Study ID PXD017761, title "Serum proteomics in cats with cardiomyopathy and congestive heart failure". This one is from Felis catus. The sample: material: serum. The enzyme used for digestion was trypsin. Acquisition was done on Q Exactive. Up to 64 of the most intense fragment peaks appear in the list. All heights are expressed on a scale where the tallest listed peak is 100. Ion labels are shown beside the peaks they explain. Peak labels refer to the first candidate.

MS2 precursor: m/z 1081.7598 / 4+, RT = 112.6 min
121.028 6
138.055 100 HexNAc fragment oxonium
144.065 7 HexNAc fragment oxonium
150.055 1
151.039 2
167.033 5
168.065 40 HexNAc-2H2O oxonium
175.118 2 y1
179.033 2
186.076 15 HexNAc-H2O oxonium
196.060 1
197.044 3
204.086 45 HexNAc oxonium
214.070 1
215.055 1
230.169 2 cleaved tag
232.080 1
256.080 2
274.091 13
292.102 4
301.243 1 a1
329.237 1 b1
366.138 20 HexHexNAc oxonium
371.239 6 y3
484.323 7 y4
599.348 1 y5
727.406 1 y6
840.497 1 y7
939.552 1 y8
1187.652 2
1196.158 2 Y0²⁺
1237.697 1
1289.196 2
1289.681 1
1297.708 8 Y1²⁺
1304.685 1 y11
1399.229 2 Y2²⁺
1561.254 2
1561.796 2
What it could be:
#1 (tmt)-VTNETLSLSFMVLQDIPVR with an N-glycan of about 1931 Da, composition not settled, taking the precursor as the M+2 isotope peak: highly likely